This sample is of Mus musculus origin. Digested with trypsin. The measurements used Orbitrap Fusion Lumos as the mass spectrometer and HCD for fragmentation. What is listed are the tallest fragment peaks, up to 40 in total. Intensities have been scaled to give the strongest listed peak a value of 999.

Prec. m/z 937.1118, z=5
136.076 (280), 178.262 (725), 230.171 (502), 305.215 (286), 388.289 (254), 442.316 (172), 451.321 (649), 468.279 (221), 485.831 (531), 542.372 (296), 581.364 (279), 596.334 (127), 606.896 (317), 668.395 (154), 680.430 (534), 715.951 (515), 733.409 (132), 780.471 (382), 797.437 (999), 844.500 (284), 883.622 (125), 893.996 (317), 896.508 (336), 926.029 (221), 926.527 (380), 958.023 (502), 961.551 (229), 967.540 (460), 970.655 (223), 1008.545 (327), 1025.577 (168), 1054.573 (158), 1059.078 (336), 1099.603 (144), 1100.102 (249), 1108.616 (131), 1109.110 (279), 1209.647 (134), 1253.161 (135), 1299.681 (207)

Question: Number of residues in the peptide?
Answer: It has 31 residues.

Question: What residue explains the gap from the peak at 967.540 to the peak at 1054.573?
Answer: The peaks are 87.033 apart, matching serine (S) with residue mass 87.032.

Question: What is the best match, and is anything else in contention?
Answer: (tmtpro)-YLSEVASGENK(tmtpro)QTTVSNSQQAYQEAFEISK(tmtpro)K(tmtpro)
Posterior probability: 0.99

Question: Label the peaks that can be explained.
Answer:
451.32  y1
883.62  y2
442.32  y2(2+)
970.66  y3
485.83  y3(2+)
542.37  y4(2+)
606.90  y5(2+)
680.43  y6(2+)
715.95  y7(2+)
780.47  y8(2+)
844.50  y9(2+)
926.03  y10(2+)
961.55  y11(2+)
1025.58  y12(2+)
468.28  b1
581.36  b2
668.40  b3
797.44  b4
896.51  b5
967.54  b6
1054.57  b7
894.00  b11(2+)
958.02  b12(2+)
1008.55  b13(2+)
1059.08  b14(2+)
1108.62  b15(2+)
1099.60  b15-H2O(2+)
1100.10  b15-NH3(2+)
136.08  imm Y
305.22  whole tag
926.53  y10(2+)+i
1109.11  b15(2+)+i